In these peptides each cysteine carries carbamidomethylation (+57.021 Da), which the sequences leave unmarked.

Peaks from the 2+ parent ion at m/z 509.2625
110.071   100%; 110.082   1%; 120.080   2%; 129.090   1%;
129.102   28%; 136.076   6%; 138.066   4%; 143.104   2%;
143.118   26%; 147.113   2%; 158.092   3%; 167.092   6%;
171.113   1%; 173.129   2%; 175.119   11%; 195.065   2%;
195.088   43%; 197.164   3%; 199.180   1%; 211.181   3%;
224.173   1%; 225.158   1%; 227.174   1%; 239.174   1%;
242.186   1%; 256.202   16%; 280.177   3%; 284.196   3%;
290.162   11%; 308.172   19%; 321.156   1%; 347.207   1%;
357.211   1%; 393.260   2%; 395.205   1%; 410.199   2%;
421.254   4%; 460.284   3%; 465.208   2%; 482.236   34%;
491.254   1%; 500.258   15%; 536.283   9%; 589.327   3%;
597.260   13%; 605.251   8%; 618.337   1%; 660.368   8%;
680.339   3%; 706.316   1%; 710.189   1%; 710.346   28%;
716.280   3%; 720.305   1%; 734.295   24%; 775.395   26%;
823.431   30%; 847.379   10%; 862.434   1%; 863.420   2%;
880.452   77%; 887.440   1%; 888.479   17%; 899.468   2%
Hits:
1. HGIIDSGYR | 0.90
Mass error: +6.4 ppm
Measured neutral mass: 1016.510 Da
Fragment matches: 110.07 (imm(H)), 136.08 (imm(Y)), 143.12 (int GI-CO), 158.09 (y1-NH3), 167.09 (a2), 171.11 (int GI), 175.12 (y1), 195.09 (b2), 199.18 (int II-CO), 227.17 (int II), 280.18 (a3), 284.20 (int GII), 290.16 (b3-H2O), 308.17 (b3), 321.16 (y2-NH3), 393.26 (a4), 395.21 (y3), 421.25 (b4), 465.21 (y4-NH3), 482.24 (y4), 500.26 (prec-H2O 2+), 536.28 (b5), 597.26 (y5), 680.34 (b7), 710.35 (y6), 823.43 (y7), 862.43 (y8-H2O), 863.42 (y8-NH3), 880.45 (y8)
Probably co-isolated: KLDAELTAR, charge 2, m/z 508.79; its peaks: 242.19 (b2), 357.21 (b3), 589.33 (y5), 660.37 (y6), 775.40 (y7), 888.48 (y8)

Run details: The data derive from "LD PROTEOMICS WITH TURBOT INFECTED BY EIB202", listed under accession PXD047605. Source species: Scophthalmus maximus. Sample conditions: material: liver lipid droplets; time: 48 hours post-injection; treatment: PBS injection (control). Digestion was done with trypsin. Instrument used: Q Exactive HF. Fragmentation used: HCD.